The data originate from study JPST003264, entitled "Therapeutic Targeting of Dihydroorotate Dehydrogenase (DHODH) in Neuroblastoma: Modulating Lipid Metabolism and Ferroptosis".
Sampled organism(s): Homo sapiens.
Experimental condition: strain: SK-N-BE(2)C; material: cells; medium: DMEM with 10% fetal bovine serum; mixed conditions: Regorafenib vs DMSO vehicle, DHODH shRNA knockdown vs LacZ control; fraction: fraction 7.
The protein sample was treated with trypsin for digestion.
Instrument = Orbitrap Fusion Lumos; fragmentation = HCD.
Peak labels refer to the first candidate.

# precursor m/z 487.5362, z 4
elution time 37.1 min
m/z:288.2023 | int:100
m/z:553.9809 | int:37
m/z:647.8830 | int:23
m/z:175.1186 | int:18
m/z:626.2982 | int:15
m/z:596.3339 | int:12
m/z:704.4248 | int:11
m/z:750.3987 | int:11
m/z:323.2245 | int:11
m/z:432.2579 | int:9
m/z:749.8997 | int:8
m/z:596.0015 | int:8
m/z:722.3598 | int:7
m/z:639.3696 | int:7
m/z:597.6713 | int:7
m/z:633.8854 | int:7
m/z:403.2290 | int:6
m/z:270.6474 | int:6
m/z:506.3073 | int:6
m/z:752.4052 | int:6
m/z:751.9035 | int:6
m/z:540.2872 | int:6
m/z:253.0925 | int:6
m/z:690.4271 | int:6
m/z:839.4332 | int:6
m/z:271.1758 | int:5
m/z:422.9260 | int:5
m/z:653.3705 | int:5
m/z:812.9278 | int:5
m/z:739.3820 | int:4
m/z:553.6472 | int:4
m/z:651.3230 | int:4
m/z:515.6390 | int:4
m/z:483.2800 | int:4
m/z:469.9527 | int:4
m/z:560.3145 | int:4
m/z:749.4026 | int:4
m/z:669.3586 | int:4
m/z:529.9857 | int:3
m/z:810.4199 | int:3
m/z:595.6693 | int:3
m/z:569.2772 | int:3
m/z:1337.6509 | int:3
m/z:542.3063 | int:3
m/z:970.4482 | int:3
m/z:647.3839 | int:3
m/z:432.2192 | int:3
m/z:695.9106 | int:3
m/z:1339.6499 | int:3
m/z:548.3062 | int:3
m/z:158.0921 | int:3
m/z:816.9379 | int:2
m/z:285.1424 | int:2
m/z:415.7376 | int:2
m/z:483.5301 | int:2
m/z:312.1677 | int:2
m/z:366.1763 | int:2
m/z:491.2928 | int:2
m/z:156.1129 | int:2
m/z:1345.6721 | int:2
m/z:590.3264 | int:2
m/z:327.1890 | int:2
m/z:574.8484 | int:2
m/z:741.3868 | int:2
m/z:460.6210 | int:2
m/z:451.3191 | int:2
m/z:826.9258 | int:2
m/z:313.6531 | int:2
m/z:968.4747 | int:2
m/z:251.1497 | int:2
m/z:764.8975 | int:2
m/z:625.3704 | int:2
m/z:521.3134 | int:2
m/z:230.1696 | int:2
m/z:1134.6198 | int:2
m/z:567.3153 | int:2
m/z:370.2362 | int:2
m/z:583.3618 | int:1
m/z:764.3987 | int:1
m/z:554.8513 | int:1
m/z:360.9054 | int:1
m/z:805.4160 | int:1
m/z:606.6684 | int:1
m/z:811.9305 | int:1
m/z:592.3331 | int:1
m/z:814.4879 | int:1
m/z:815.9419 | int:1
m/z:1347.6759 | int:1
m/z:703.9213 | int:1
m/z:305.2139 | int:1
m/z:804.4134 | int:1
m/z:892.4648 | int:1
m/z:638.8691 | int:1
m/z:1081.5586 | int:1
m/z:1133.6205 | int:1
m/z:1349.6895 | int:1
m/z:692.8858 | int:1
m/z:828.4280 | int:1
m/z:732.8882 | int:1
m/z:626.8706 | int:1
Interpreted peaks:
175.1186: y1
288.2023: y2
540.2872: y4
270.6474: y4 2+
653.3705: y5
327.1890: y5 2+
647.8830: b7 2+
704.4248: b8 2+
553.9809: b10 3+
158.0921: y1-NH3
271.1758: y2-NH3
639.3696: b7-NH3 2+
695.9106: b8-NH3 2+
483.2800: precursor-NH3 4+
251.1497: internal HL
253.0925: internal DH
366.1763: internal LDH
305.2139: whole tag
483.5301: precursor-NH3 4+ 13C
Leading candidate: (+304.21)-SGNLDK(+304.21)ALDHLR
Confidence: favoured
Competing matches: (+304.21)-SGNLDK(+304.21)ALHDLR - outside chance
The peaks leave doubt about the order of one residue pair.
Measured neutral mass: 1946.116 Da